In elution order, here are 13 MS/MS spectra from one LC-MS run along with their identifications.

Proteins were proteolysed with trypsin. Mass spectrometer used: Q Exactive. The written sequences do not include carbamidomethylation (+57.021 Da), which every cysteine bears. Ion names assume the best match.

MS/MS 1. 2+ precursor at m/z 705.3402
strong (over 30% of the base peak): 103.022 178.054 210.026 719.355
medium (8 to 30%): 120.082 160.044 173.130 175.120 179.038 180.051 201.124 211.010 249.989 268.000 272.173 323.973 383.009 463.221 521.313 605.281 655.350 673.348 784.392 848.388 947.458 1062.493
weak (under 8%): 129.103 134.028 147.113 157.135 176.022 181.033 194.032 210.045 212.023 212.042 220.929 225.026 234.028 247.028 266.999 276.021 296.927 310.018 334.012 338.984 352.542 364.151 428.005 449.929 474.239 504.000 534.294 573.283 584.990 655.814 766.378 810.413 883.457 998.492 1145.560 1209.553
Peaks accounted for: imm. F (120.082), y1-H2O (129.103), y1 (147.113), a2 (173.130), b2 (201.124), internal-TFD (364.151), b4 (463.221), y8++ (474.239), y10-CH4SO++ (573.283), y10++ (605.281), y6-CH4SO (655.350), y11++ (655.814), p-CH4SO++ (673.348), y6 (719.355), y7 (848.388), y8 (947.458), y9-CH4SO (998.492), y9 (1062.493), y10-CH4SO (1145.560), y10 (1209.553)
Sequence: VTFDVEPDRM[+15.9949]GK
Reliability: 0.99
Elemental formula: C60H96N16O21S | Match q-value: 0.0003 | Measured neutral mass: 1408.666 Da

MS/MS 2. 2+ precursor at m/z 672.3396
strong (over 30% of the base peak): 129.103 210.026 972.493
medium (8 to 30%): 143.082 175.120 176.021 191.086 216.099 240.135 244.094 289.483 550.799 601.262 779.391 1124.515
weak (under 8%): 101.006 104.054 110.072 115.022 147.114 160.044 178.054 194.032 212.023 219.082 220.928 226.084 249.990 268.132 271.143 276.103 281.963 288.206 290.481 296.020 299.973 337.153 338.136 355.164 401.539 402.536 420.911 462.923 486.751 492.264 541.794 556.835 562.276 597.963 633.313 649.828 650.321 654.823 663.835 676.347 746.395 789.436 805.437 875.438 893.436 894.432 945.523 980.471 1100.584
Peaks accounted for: y1 (175.120), a2 (216.099), b2-H2O (226.084), b2 (244.094), b3-NH3 (355.164), y9++ (486.751), y10-H2O++ (541.794), y10++ (550.799), y5 (562.276), y6 (633.313), p-NH3++ (663.835), y7 (746.395), y8 (875.438), y9 (972.493), y10 (1100.584)
Sequence: NEKPELAWSGGR
Reliability: 0.99
Elemental formula: C58H90N18O19 | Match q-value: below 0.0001 | Measured neutral mass: 1342.665 Da
Likely interfering peptide: SMGSSNPYNMVR, 2+, precursor 671.80. Ions: b2 (219.082), b3 (276.103), y6 (779.391), y7 (893.436), y8 (980.471), y10 (1124.515)

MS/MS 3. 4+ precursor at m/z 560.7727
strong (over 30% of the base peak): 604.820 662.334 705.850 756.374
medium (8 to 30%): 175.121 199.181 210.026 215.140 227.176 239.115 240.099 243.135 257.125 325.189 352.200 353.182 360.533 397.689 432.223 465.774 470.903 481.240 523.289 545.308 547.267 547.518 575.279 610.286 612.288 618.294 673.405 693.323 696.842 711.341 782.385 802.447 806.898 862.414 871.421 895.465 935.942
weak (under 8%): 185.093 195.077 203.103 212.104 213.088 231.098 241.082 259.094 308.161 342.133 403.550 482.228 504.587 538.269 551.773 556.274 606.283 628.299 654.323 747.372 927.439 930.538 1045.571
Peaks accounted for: y1 (175.121), internal-TT-H2O (185.093), internal-TT (203.103), internal-ET-H2O (213.088), internal-IE-CO (215.140), internal-ET (231.098), b2-H2O (239.115), b2-NH3 (240.099), internal-EE-H2O (241.082), internal-IE (243.135), b2 (257.125), internal-EE (259.094), b3-H2O (352.200), b3-NH3 (353.182), y9+++ (403.550), y3 (432.223), y7++ (465.774), y11+++ (470.903), b4-H2O (481.240), b4-NH3 (482.228), y12+++ (504.587), y8++ (523.289), y13+++ (538.269), y4 (545.308), p-H2O++++ (556.274), y9++ (604.820), b5-H2O (610.286), b5 (628.299), y10++ (662.334), y5 (673.405), y11-H2O++ (696.842), y11++ (705.850), b6-H2O (711.341), y12-H2O++ (747.372), y12++ (756.374), y6 (802.447), y13++ (806.898), y14-H2O++ (862.414), y14++ (871.421), y7 (930.538), y15++ (935.942), y8 (1045.571)
Sequence: QQIEETTSDYDKEKLQER
Reliability: 0.99
Elemental formula: C93H150N26O38 | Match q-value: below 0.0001 | Measured neutral mass: 2239.062 Da

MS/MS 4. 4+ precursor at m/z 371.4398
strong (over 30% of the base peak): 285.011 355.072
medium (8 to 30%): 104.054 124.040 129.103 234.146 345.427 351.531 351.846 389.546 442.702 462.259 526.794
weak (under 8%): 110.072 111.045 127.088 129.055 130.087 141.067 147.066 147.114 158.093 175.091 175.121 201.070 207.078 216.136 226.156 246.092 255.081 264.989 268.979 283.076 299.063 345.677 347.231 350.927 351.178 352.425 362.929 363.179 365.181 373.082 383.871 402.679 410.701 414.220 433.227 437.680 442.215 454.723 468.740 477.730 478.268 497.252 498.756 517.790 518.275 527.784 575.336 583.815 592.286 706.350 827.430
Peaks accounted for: imm. M (104.054), imm. H (110.072), y1-H2O (129.103), y1-NH3 (130.087), y1 (147.114), a2 (158.093), y2-H2O (216.136), y2 (234.146), y3 (347.231), y9+++ (351.531), y10+++ (389.546), y7++ (414.220), y11+++ (433.227), y4 (462.259), y8++ (478.268), y9-H2O++ (517.790), y9-NH3++ (518.275), y9++ (526.794), y10++ (583.815), y7 (827.430)
Sequence: NAMNPKDHIDLSK
Reliability: 0.99
Elemental formula: C62H103N19O21S | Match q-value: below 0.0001 | Measured neutral mass: 1481.730 Da

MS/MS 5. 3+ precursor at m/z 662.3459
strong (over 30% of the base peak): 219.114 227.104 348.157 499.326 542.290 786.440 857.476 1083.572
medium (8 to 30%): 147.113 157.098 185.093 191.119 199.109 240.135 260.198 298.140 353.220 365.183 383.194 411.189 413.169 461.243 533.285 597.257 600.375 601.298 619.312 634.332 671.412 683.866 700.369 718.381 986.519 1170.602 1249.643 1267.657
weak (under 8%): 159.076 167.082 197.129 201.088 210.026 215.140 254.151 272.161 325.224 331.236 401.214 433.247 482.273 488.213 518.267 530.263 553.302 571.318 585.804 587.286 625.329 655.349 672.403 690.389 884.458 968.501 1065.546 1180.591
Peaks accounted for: y1 (147.113), internal-PS-CO (157.098), internal-GT (159.076), internal-PS-H2O (167.082), internal-PS (185.093), a2 (191.119), internal-VP (197.129), internal-TP (199.109), internal-AE (201.088), b2 (219.114), internal-PE (227.104), internal-PAA (240.135), internal-LGT-H2O (254.151), y2 (260.198), internal-LGT (272.161), internal-PEA (298.140), y3 (331.236), b3 (348.157), internal-PAAL (353.220), internal-PSPE (411.189), internal-PEAD (413.169), a4 (433.247), b4 (461.243), y5 (499.326), b5 (518.267), y11-H2O++ (533.285), y11++ (542.290), y12++ (585.804), internal-PSPEAD (597.257), y6 (600.375), b6-H2O (601.298), b6 (619.312), y13-H2O++ (625.329), y13++ (634.332), y7 (671.412), y14++ (683.866), a7 (690.389), b7-H2O (700.369), b7 (718.381), y8 (786.440), y9 (857.476), b9-H2O (884.458), y10-H2O (968.501), y10 (986.519), y11 (1083.572), y12 (1170.602), y13-H2O (1249.643), y13 (1267.657)
Sequence: FAELGTVPSPEADATPAALK
Reliability: 0.99
Elemental formula: C89H141N21O30 | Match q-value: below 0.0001 | Measured neutral mass: 1984.016 Da

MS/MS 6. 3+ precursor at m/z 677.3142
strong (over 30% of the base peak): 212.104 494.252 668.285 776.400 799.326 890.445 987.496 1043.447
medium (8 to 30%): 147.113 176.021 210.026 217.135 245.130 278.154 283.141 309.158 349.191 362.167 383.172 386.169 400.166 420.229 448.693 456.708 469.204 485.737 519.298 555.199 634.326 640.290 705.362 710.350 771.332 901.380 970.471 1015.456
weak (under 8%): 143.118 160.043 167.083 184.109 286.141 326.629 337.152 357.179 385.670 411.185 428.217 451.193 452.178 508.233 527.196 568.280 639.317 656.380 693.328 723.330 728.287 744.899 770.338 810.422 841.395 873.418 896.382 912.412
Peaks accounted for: y1 (147.113), internal-PN-CO (184.109), internal-PN (212.104), internal-PF-CO (217.135), internal-PF (245.130), y2 (278.154), internal-PNA (283.141), internal-ADV (286.141), y3 (349.191), internal-AADV (357.179), b7++ (400.166), internal-CHL (411.185), y4 (420.229), b8++ (448.693), internal-PNAAD (469.204), y10-NH3++ (485.737), y10++ (494.252), y5 (519.298), b5 (555.199), y6 (634.326), a6 (640.290), b6 (668.285), y7 (705.362), a7 (771.332), y8 (776.400), b7 (799.326), y9-NH3 (873.418), y9 (890.445), b8 (896.382), y10-NH3 (970.471), y10 (987.496), a9 (1015.456), b9 (1043.447)
Sequence: AGECHLMPFPNAADVAAMK
Reliability: 0.99
Elemental formula: C87H136N24O26S3 | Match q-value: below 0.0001 | Measured neutral mass: 2028.921 Da

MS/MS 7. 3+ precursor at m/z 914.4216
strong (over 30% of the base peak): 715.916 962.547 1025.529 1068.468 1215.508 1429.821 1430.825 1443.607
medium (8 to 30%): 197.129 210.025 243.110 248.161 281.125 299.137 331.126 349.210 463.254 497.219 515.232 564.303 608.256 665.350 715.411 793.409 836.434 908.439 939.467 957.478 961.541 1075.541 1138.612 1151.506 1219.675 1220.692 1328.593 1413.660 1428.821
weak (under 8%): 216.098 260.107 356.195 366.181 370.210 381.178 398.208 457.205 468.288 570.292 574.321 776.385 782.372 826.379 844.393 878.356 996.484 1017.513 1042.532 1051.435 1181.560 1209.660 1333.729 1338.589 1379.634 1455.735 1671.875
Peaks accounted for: b3 (216.098), internal-GGQ (243.110), y2 (248.161), y3 (349.210), internal-LGGQ (356.195), b5-H2O (366.181), y4 (463.254), b6-H2O (497.219), b6 (515.232), y5 (564.303), y10++ (608.256), y6 (665.350), y7-NH3 (776.385), y7 (793.409), b9-H2O (826.379), b9 (844.393), y8 (908.439), b10-H2O (939.467), b10 (957.478), b11-H2O (996.484), y9-NH3 (1051.435), y9 (1068.468), y10-CH4SO (1151.506), b13-H2O (1181.560), y10 (1215.508), y11 (1328.593), b15 (1413.660), y12 (1443.607)
Sequence: GTGPAMTDLLGGQVDIM[+15.9949]CDQTTNTTK
Reliability: 0.99
Elemental formula: C110H185N31O44S3 | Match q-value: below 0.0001 | Measured neutral mass: 2740.243 Da
Likely interfering peptide: NSPVPIGTVPLYQALEK, 2+, precursor 913.51. Ions: b3 (299.137), b4 (398.208), y8 (961.541), y13 (1428.821)

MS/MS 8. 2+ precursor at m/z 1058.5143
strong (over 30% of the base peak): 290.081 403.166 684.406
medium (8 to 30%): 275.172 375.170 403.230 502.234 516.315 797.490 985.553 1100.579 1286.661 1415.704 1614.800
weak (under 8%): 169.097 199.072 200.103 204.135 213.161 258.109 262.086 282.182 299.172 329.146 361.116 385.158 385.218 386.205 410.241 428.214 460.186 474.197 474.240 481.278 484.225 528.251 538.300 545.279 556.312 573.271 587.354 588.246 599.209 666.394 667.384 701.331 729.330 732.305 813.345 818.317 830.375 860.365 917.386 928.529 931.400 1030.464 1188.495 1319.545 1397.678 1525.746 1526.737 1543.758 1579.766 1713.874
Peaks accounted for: internal-PA (169.097), internal-AQ (200.103), y2 (204.135), internal-IV (213.161), internal-QE (258.109), a2 (262.086), y3 (275.172), internal-IPA (282.182), b2 (290.081), internal-VAQ (299.172), internal-AQE (329.146), a3 (375.170), b3-H2O (385.158), y4-H2O (385.218), y4-NH3 (386.205), b3 (403.166), y4 (403.230), internal-PALQ (410.241), internal-VAQE (428.214), a4 (474.240), internal-PALQA (481.278), b4-H2O (484.225), b4 (502.234), y5 (516.315), internal-PALQAG (538.300), a5 (545.279), b5 (573.271), y6 (587.354), y7-NH3 (667.384), y7 (684.406), b6 (701.331), y8 (797.490), b7-NH3 (813.345), b7 (830.375), y9 (928.529), y10 (985.553), y11 (1100.579), b10 (1188.495), y12 (1286.661), b11 (1319.545), y13 (1415.704), y14-H2O (1525.746), y14-NH3 (1526.737), y14 (1543.758), y15 (1614.800), y16 (1713.874)
Sequence: CEIVAQEWDGMIPALQAGK
Reliability: 0.99
Elemental formula: C92H146N24O29S2 | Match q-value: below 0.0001 | Measured neutral mass: 2115.014 Da

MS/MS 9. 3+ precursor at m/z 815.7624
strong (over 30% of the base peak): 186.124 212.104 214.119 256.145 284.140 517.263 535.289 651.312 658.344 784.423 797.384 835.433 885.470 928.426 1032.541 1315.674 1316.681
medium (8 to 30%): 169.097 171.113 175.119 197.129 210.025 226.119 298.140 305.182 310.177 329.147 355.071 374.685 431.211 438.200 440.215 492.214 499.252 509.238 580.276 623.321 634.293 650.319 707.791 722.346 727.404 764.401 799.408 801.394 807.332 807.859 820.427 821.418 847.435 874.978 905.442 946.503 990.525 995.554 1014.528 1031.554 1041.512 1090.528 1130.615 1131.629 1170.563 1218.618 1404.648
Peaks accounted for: internal-PEA (298.140), y3 (305.182), internal-PWF (431.211), internal-PNPE (438.200), internal-PEAAA (440.215), y5-H2O (499.252), internal-PNPEA (509.238), y5 (517.263), internal-PNPEAA (580.276), y12++ (658.344), y7 (727.404), b8 (764.401), y8 (784.423), b9 (835.433), y9 (885.470), b11-NH3 (1014.528), b11 (1031.554), y10 (1032.541), b12 (1130.615), y11 (1218.618), y12 (1315.674), y12 M+1 (1316.681)
Sequence: ALPNPEAAAPVVPWFTGPIPDGTK
Reliability: 0.90
Elemental formula: C115H173N27O32 | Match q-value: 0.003 | Measured neutral mass: 2444.265 Da
Likely interfering peptide: NVDYVKDAPSWEIMFDPQYK, 3+, precursor 815.72. Ions: b2 (214.119), y2 (310.177), b3 (329.147), b4 (492.214), y4 (535.289), y5 (650.319), y6 (797.384), b8 (905.442), y7 (928.426), y8 (1041.512), b12 (1404.648)

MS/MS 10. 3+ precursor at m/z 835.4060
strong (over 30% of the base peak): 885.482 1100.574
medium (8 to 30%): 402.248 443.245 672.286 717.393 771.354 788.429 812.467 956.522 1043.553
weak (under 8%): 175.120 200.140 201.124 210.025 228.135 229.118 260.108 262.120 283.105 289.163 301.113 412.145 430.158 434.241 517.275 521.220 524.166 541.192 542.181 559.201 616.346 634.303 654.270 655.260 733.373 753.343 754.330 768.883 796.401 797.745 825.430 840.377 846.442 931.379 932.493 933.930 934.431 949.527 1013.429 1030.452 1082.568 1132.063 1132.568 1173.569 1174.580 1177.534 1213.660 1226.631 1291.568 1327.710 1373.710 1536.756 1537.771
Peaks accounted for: y1 (175.120), internal-NL-CO (200.140), internal-TV (201.124), internal-NL (228.135), internal-DL (229.118), internal-VC (260.108), internal-FN (262.120), b3-H2O (283.105), y3 (289.163), b3 (301.113), y4 (402.248), b4-H2O (412.145), b4 (430.158), y9-H2O++ (434.241), y9++ (443.245), y5 (517.275), internal-CVFN (521.220), b5-H2O (541.192), b5-NH3 (542.181), b5 (559.201), y6 (616.346), b6-H2O (654.270), b6-NH3 (655.260), b6 (672.286), y7 (717.393), b7-H2O (753.343), b7-NH3 (754.330), b7 (771.354), y8 (788.429), y9 (885.482), b8 (931.379), y10 (956.522), b9-NH3 (1013.429), b9 (1030.452), y11 (1043.553), y12-H2O (1082.568), y12 (1100.574), b10 (1177.534), y13 (1213.660), b11 (1291.568), y14 (1327.710)
Sequence: EGNEEIVCVFNLGSAPATVDLGGR
Reliability: 0.99
Elemental formula: C106H170N30O38S | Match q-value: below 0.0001 | Measured neutral mass: 2503.196 Da
Likely interfering peptide: IKADNVDVIYFGGYHPEGGLLAR, 3+, precursor 835.44. Ions: y8 (812.467), y9 (949.527), y12 (1226.631), y13 (1373.710), y14 (1536.756)

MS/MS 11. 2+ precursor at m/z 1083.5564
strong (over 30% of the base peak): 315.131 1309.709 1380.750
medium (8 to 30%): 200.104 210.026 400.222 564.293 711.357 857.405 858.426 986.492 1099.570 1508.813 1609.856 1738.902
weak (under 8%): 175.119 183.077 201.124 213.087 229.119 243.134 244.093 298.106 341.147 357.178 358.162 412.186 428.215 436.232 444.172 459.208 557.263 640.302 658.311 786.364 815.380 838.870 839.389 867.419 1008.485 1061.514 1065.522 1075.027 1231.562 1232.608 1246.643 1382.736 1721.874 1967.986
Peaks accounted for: y1 (175.119), b2-NH3 (183.077), b2 (200.104), internal-DI-CO (201.124), internal-DI (229.119), internal-IE (243.134), internal-QD (244.093), b3-NH3 (298.106), b3 (315.131), internal-QDI (357.178), internal-DIE (358.162), a4 (400.222), b4 (428.215), y3 (436.232), internal-DIET (459.208), b5 (557.263), y5 (564.293), b6-H2O (640.302), b6 (658.311), y6 (711.357), b7 (786.364), b8-H2O (839.389), b8 (857.405), y7 (858.426), y8 (986.492), y9 (1099.570), y11 (1309.709), y12 (1380.750), y13 (1508.813), y14 (1609.856), y15-NH3 (1721.874), y15 (1738.902)
Sequence: AQDIETQAPILQFFGANFR
Reliability: 0.99
Elemental formula: C99H148N26O29 | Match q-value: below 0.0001 | Measured neutral mass: 2165.098 Da

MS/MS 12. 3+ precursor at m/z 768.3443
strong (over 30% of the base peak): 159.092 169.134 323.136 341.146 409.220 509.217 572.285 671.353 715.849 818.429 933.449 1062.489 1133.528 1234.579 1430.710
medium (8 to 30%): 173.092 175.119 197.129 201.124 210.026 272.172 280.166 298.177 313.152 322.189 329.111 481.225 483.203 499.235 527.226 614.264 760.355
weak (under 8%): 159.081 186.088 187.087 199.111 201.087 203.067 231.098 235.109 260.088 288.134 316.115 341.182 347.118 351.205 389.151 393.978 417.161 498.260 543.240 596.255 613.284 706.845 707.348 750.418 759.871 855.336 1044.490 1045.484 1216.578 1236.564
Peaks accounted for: imm. W (159.092), internal-PV-CO (169.134), internal-AT (173.092), y1 (175.119), internal-PV (197.129), internal-AE (201.087), internal-VT (201.124), internal-SD (203.067), internal-SF (235.109), internal-SDG (260.088), internal-PVT-H2O (280.166), internal-TW (288.134), internal-PVT (298.177), a4 (313.152), internal-AED (316.115), y2 (322.189), b4-H2O (323.136), b4 (341.146), internal-GSPV (341.182), internal-SDGS (347.118), y3 (409.220), internal-TAED (417.161), internal-PVTAE (498.260), a5 (499.235), b5-H2O (509.217), b5 (527.226), y4 (572.285), internal-PVTAED (613.284), b6 (614.264), y5 (671.353), y12-H2O++ (706.845), y12-H2O++ M+1 (707.348), y12++ (715.849), y6 (818.429), b9-H2O (855.336), y7 (933.449), y8-H2O (1044.490), y8-H2O M+1 (1045.484), y8 (1062.489), y9 (1133.528), y10 (1234.579), y12 (1430.710)
Sequence: [-17.0265]-QGATWSDGSPVTAEDFVYSFR
Reliability: 0.99
Elemental formula: C104H143N25O35 | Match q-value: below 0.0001 | Measured neutral mass: 2302.011 Da

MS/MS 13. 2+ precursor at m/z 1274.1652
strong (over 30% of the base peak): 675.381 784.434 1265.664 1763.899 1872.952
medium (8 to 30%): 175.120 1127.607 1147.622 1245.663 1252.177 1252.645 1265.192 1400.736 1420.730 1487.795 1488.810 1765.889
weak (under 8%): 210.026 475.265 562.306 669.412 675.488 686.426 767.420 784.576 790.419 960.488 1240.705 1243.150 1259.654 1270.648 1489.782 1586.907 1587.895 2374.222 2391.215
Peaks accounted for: y1 (175.120), y5 (475.265), b7 (669.412), y7 (675.381), b8 (784.434), y8 (790.419), b11 (1127.607), y11 (1147.622), b12 (1240.705), p-NH3++ (1265.664), b13 (1400.736), y13 (1420.730), y16 (1763.899), b17 (1872.952), y23-NH3 (2374.222), y23 (2391.215)
Sequence: RGGVSVIDLTELCPIFDISGTAAR
Reliability: 0.90
Elemental formula: C110H183N31O36S | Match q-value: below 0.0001 | Measured neutral mass: 2546.316 Da